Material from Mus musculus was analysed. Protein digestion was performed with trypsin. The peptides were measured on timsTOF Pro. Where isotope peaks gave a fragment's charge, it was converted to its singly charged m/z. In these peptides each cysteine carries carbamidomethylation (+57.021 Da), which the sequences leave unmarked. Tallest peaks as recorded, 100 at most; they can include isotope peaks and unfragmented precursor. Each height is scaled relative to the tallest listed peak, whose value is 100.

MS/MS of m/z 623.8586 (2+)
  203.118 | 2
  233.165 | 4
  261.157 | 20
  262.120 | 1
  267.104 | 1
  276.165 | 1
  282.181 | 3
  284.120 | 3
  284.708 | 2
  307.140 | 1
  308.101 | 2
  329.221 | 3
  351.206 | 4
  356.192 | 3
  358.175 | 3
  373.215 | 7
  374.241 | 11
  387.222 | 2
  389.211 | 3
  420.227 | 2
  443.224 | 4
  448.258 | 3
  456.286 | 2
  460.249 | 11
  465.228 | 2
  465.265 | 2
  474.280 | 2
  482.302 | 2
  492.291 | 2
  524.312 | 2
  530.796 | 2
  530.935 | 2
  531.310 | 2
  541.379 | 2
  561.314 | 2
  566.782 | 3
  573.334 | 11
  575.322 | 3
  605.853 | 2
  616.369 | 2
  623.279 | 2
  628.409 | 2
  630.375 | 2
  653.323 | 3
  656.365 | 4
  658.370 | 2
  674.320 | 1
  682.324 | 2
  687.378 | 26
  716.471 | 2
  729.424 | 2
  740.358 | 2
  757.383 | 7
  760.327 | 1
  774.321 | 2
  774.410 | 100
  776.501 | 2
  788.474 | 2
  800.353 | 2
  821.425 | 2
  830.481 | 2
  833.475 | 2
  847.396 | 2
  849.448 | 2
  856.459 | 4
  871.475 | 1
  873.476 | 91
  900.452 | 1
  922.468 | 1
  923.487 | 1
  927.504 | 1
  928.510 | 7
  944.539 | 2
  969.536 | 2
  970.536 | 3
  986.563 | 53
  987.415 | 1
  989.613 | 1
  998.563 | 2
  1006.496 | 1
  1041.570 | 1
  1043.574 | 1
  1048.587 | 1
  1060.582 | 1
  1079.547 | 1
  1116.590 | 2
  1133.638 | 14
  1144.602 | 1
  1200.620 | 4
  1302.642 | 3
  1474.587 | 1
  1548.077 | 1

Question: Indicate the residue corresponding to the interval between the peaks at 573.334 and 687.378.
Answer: The difference is 114.044, which corresponds to asparagine (N), residue mass 114.043.

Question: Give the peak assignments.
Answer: 233.165 = a_2, 261.157 = b_2, 276.165 = y_2, 356.192 = y_3-NH3, 373.215 = y_3, 374.241 = b_3, 443.224 = y_4-NH3, 460.249 = y_4, 573.334 = y_5, 656.365 = b_6-H2O, 687.378 = y_6, 757.383 = y_7-NH3, 774.410 = y_7, 856.459 = y_8-NH3, 873.476 = y_8, 969.536 = y_9-NH3, 986.563 = y_9, 1116.590 = y_10-NH3, 1133.638 = y_10

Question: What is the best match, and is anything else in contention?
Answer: IFLVSNLSPTR
Estimated probability: 99%

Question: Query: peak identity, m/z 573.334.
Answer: For m/z 573.334, the assignment is y_5: the last 5 residues (LSPTR), charge 1+.